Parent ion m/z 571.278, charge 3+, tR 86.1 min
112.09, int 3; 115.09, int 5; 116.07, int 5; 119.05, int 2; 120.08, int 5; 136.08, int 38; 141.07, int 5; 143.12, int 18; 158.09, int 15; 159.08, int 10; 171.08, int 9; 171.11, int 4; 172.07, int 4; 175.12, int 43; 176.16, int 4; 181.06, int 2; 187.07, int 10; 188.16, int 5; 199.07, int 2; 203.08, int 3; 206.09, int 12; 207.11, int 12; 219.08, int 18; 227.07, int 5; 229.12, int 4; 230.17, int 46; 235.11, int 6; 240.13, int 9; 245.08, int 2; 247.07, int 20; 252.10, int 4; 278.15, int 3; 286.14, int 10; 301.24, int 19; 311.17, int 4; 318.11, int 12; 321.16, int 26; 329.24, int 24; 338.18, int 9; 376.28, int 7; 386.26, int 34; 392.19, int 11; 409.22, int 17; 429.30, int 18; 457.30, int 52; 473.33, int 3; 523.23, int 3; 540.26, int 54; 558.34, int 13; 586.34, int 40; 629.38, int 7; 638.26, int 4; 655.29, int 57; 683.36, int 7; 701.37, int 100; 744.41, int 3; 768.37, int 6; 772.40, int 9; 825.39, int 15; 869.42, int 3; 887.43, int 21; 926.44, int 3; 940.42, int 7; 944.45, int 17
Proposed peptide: (tmt)-VGAEDADGIDMAYR
P(correct): 99%
PTMs: a TMT 6/10/11-plex tag on the N-terminus | Monoisotopic mass: 1710.8086 Da | Bonds covered: 13 of 13 | Taxon: Homo sapiens | Measured neutral mass: 1710.812 Da | Stretches of unproven order: none
Peak assignments: [(701.37, "b5"), (655.29, "y5"), (540.26, "y4"), (457.30, "b3"), (230.17, "whole tag"), (175.12, "y1"), (586.34, "b4"), (136.08, "Y immonium"), (386.26, "b2"), (321.16, "y2-NH3"), (329.24, "b1"), (887.43, "b7"), (247.07, "internal-DM"), (301.24, "a1"), (429.30, "a3"), (143.12, "internal-GI-CO"), (219.08, "internal-DM-CO"), (944.45, "b8"), (409.22, "y3"), (158.09, "y1-NH3"), (825.39, "y7"), (558.34, "a4"), (318.11, "internal-DMA"), (207.11, "internal-AY-CO"), (392.19, "y3-NH3"), (159.08, "internal-DA-CO"), (187.07, "internal-DA"), (286.14, "internal-DGI"), (772.40, "b6"), (338.18, "y2"), (683.36, "b5-H2O"), (940.42, "y8"), (235.11, "internal-AY"), (768.37, "y6"), (227.07, "internal-ED-H2O"), (171.11, "internal-GI"), (229.12, "internal-ID"), (638.26, "y5-NH3"), (869.42, "b7-H2O"), (523.23, "y4-NH3"), (744.41, "a6"), (926.44, "b8-H2O"), (203.08, "internal-MA"), (112.09, "R-NH3 immonium"), (245.08, "internal-ED")]

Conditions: Derived from Homo sapiens. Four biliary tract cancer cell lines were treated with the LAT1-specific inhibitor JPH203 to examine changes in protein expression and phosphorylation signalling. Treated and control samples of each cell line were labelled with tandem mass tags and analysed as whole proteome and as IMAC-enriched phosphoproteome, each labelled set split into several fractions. Conditions of this sample: strain: KKU-213; material: biliary tract cancer cells; extract: whole proteome. The proteins were cleaved with trypsin. Mass spectrometer used: Q Exactive.